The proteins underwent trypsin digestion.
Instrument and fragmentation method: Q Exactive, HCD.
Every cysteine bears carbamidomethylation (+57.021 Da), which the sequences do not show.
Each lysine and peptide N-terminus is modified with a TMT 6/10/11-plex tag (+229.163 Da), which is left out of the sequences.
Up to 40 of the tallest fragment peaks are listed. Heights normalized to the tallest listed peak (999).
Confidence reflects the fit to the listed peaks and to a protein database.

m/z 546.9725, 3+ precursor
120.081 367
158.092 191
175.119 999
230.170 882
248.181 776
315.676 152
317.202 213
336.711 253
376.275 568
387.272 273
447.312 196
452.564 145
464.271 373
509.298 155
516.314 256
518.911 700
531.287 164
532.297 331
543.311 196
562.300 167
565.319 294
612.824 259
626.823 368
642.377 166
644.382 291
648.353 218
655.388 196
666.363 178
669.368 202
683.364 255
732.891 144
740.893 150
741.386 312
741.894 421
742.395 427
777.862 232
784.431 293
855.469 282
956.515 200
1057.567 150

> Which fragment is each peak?
175.119 y1 +R, 387.272 y3 +IV, 516.314 y4 +E, 336.711 y5²⁺ +R, 317.202 b1 +S, 464.271 b2 +F, 565.319 b3 +T, 666.363 b4 +T, 562.300 b8²⁺, 626.823 b9²⁺ +E, 683.364 b10²⁺ +I, 158.092 y1-NH3, 655.388 y5-NH3, 784.431 y6-NH3, 855.469 y7-NH3, 956.515 y8-NH3, 1057.567 y9-NH3, 648.353 b4-H2O, 120.081 imm(F), 230.170 tag ion

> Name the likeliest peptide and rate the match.
1. SFTTTAEREIVR, 99%